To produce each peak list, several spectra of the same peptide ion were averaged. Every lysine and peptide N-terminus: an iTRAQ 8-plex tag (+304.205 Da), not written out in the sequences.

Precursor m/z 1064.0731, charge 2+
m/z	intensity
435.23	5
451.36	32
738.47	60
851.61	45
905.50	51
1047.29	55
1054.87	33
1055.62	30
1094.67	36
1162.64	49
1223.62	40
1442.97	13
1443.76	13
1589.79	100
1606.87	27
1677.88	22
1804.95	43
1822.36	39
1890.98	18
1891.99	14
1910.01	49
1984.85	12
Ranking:
1. ESGVINEQ(+0.98)NLAESK (prob. 70%)
2. ESGVINEQN(+0.98)LAESK (prob. 15%)
3. ESGVIN(+0.98)EQNLAESK (prob. 10%)
Source protein: ATP synthase subunit beta, chloroplastic (atpB, P19366)
Organism: Arabidopsis thaliana
What each peak is for the leading candidate:
435.23	5	?
451.36	32	y1
738.47	60	y4
851.61	45	y5
905.50	51	?
1047.29	55	?
1054.87	33	p-H2O++
1055.62	30	?
1094.67	36	y7
1162.64	49	b8
1223.62	40	y8
1442.97	13	b11-H2O
1443.76	13	?
1589.79	100	b12
1606.87	27	y12
1677.88	22	?
1804.95	43	?
1822.36	39	?
1890.98	18	?
1891.99	14	?
1910.01	49	?
1984.85	12	?

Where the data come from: Organism(s): Arabidopsis thaliana. Fragmentation = CID. MS2 resolution: low (0.5 m/z tolerance).